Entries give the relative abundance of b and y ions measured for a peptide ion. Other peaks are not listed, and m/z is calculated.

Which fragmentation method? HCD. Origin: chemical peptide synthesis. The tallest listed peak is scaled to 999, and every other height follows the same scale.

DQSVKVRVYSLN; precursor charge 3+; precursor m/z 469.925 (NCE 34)
133.061 999 y1
244.093 249 b2
246.145 18 y2
331.125 78 b3
376.208 4 y6^2
407.233 63 b7^2
430.193 11 b4
456.767 37 b8^2
489.790 9 y8^2
538.298 73 b9^2
581.814 276 b10^2
638.356 35 b11^2
657.357 8 b6
813.458 5 b7
850.478 4 y7
912.526 8 b8
978.573 4 y8
1075.589 6 b9
1162.621 32 b10

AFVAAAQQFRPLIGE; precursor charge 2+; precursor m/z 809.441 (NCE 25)
148.060 67 y1
205.082 163 y2
219.113 847 b2
318.181 992 b3
389.218 650 b4
416.240 15 y7^2
431.250 15 y4
460.255 624 b5
528.303 999 y5
531.293 459 b6
544.298 28 y9^2
545.793 299 b10^2
579.817 32 y10^2
594.320 69 b11^2
615.336 42 y11^2
650.854 268 y12^2
650.862 268 b12^2
659.351 155 b7
684.404 580 y6
700.388 100 y13^2
707.404 125 b13^2
735.914 27 b14^2
773.922 8 y14^2
787.410 184 b8
831.472 549 y7
934.478 136 b9
959.531 381 y8
1087.589 469 y9
1090.579 695 b10
1158.627 528 y10
1187.632 6 b11
1229.664 399 y11
1300.701 487 y12
1300.716 487 b12
1399.769 58 y13
1413.800 32 b13

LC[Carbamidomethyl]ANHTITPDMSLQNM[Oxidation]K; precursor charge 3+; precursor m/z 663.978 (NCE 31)
147.113 227 y1
274.122 439 b2
294.148 204 y2
298.634 96 b5^2
325.171 40 y5^2
345.159 44 b3
349.158 404 b6^2
405.700 68 b7^2
408.191 612 y3
434.207 80 y7^2
456.224 262 b8^2
504.750 41 b9^2
536.250 512 y4
540.247 861 y9^2
562.264 167 b10^2
590.770 122 y10^2
596.261 333 b5
647.312 48 y11^2
649.334 583 y5
697.309 886 b6
736.366 999 y6
766.366 147 y13^2
810.393 650 b7
858.906 47 y15^2
867.406 727 y7
911.440 765 b8
938.921 44 y16^2
982.433 545 y8
1079.486 855 y9
1123.520 319 b10
1180.534 182 y10
1293.618 46 y11

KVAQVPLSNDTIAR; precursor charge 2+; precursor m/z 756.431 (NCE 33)
175.119 134 y1
228.171 25 b2
246.156 14 y2
299.208 29 b3
427.266 23 b4
460.288 89 y4
493.767 46 y9^2
526.335 130 b5
689.358 13 y6
776.390 44 y7
889.474 25 y8
986.527 999 y9
1085.595 152 y10
1213.654 72 y11
1284.691 180 y12
1383.759 55 y13

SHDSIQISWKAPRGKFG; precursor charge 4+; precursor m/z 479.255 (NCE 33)
223.108 119 y2
225.098 559 b2
270.624 22 b5^2
331.193 32 y6^2
334.654 82 b6^2
340.125 310 b3
349.535 41 y9^3
366.711 96 y7^2
378.545 125 y10^3
391.196 13 b7^2
408.224 16 y4
416.240 30 y11^3
427.157 682 b4
430.759 502 y8^2
523.798 379 y9^2
540.241 488 b5
563.974 28 y15^3
564.325 53 y5
567.314 824 y10^2
623.856 331 y11^2
661.378 628 y6
668.300 451 b6
687.886 90 y12^2
732.415 999 y7
744.428 29 y13^2
781.384 38 b7
860.510 497 y8
1046.589 55 y9
1133.621 40 y10

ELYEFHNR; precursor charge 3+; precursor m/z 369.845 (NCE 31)
175.119 339 y1
213.614 557 y3^2
287.148 466 y4^2
289.162 488 y2
351.670 152 y5^2
426.221 650 y3
433.201 306 y6^2
573.289 999 y4
702.332 439 y5
865.395 40 y6

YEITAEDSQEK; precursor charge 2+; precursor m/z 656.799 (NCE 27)
147.113 15 y1
276.155 19 y2
293.113 999 b2
403.680 4 y7^2
404.214 14 y3
406.197 105 b3
454.204 15 y8^2
491.246 75 y4
507.245 50 b4
510.746 62 y9^2
575.267 4 y10^2
578.282 13 b5
606.273 87 y5
707.325 5 b6
735.316 168 y6
806.353 292 y7
822.352 4 b7
907.400 552 y8
909.384 2 b8
1020.484 396 y9
1037.442 2 b9
1149.527 41 y10
1166.485 2 b10

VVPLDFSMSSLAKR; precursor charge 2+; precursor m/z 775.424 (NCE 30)
175.119 35 y1
199.144 42 b2
296.197 13 b3
303.214 5 y2
374.251 13 y3
440.239 3 y8^2
513.774 13 y9^2
571.287 45 y10^2
574.367 22 y5
627.829 37 y11^2
661.399 54 y6
676.356 999 y12^2
725.890 42 y13^2
758.408 4 b7
792.440 48 y7
879.472 107 y8
1026.540 80 y9
1141.567 127 y10
1254.651 34 y11
1351.704 114 y12